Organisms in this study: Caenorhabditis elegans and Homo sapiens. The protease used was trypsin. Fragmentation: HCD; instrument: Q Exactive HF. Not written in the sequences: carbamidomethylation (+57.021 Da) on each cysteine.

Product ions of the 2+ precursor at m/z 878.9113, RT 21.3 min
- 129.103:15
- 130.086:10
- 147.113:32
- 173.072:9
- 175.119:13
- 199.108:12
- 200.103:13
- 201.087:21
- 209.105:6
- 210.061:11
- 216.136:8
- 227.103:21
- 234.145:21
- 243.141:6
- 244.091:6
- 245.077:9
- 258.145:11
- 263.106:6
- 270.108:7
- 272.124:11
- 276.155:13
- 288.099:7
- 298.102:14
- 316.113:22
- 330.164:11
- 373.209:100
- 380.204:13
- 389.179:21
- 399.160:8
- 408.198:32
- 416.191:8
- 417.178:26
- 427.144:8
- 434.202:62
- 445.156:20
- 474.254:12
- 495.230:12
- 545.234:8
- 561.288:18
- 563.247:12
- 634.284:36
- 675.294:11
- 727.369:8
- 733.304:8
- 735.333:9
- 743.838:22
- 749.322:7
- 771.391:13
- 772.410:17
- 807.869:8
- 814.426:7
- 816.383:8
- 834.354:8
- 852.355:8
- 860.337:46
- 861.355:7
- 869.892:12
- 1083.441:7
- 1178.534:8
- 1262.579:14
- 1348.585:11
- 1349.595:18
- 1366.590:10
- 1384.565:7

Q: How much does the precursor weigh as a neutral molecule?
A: Subtract 1.00728 from the m/z and multiply the result by 2: 1755.808 Da.

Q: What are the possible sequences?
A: AAGAHSNENGSSISTPEK
Confidence: 99%
Competing matches: none found

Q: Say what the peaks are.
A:
y3 373.209
b5 408.198
y1 147.113
y14 2+ 743.838
y5 561.288
y13 1349.595
y1-H2O 129.103
y12 1262.579
a5 380.204
y2 276.155
b3 200.103
p-H2O 2+ 869.892
y4 474.254
b6 495.230
y2-H2O 258.145
b15-H2O 1366.590
y1-NH3 130.086
y14-NH3 2+ 735.333
b9-H2O 834.354
y16 2+ 807.869
b13-H2O 1178.534
b9 852.355
b12 1083.441

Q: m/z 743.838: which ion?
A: At m/z 743.838: y14 2+, corresponding to the last 14 residues (HSNENGSSISTPEK), charge 2+.

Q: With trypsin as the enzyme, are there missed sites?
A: Missed cleavages: none.

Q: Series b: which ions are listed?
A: b3, b5, b6, b9 and b12.

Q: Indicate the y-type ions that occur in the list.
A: y1, y2, y3, y4, y5, y12, y13, y14 and y16.